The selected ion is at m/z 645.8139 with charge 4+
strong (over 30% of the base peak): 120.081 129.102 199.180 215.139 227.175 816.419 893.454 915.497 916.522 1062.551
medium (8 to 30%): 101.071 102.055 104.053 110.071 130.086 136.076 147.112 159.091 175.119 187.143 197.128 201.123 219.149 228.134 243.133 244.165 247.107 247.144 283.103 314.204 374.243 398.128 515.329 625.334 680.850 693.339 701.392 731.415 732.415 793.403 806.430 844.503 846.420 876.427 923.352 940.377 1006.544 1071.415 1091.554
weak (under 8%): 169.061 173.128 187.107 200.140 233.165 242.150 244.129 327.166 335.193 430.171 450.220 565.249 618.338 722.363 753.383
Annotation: 147.112 -> y1 | 335.193 -> y3 | 450.220 -> y4 | 565.249 -> y5 | 693.339 -> y6 | 806.430 -> y7 | 893.454 -> y8 | 1006.544 -> y9 | 625.334 -> y12++ | 876.427 -> y16++ | 722.363 -> y19+++ | 129.102 -> y1-H2O | 130.086 -> y1-NH3 | 680.850 -> y13-H2O++ | 169.061 -> b2-H2O | 283.103 -> b3-H2O | 398.128 -> b4-H2O | 940.377 -> b8-H2O | 1071.415 -> b9-H2O | 102.055 -> a1 | 244.129 -> int SGV | 314.204 -> int ISL | 430.171 -> int YHE | 104.053 -> imm M | 110.071 -> imm H | 136.076 -> imm Y
Candidate: EGNDLYHEMIESGVISLKDDTSK 0.90
Formula: C109H174N28O42S; Mass error: +7.9 ppm; Explained intensity: 33%; Cleavages seen: 11 of 22; Precursor neutral mass: 2579.226 Da; Residues whose order the peaks leave open: E1-D4, L5-H7, E8-E11, S12-V14, T21-S22

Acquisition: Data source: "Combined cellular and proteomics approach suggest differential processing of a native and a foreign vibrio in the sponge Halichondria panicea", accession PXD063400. Sample conditions: organism: Halichondria panicea; material: dissociated sponge cells. The proteins were cleaved with trypsin. Spectra from Q Exactive Plus, fragmentation method HCD.